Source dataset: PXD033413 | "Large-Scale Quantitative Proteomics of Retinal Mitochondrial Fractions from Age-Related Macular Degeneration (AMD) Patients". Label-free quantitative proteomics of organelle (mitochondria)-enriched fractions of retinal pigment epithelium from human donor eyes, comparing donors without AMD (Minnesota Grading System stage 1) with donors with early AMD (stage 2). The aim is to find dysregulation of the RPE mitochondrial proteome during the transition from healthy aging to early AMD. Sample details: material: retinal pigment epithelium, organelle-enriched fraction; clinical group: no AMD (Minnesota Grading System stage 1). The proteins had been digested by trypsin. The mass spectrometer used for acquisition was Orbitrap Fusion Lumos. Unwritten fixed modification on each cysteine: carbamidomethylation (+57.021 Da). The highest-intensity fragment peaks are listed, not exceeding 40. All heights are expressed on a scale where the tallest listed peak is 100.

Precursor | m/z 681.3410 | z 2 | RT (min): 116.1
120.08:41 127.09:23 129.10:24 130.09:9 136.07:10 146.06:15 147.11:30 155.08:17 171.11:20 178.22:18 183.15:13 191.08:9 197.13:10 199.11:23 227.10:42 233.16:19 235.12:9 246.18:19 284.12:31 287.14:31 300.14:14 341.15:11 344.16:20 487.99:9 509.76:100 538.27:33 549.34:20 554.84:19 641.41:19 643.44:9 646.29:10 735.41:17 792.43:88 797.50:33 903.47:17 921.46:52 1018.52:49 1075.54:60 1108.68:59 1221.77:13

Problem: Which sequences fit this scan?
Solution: (ac)-MLGPEGGEGFVVK
Probability correct: 99%
Other contenders: none found

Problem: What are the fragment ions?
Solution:
* 147.11 = y1
* 246.18 = y2
* 549.34 = y5
* 735.41 = y7
* 792.43 = y8
* 921.46 = y9
* 1018.52 = y10
* 509.76 = y10++
* 1075.54 = y11
* 538.27 = y11++
* 287.14 = b2
* 344.16 = b3
* 129.10 = y1-H2O
* 130.09 = y1-NH3
* 903.47 = y9-H2O
* 146.06 = a1
* 127.09 = internal GP-CO
* 155.08 = internal GP
* 171.11 = internal LG
* 199.11 = internal PE-CO
* 227.10 = internal PE
* 284.12 = internal GPE
* 341.15 = internal GPEG
* 120.08 = immonium F

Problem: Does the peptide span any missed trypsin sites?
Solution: None were missed.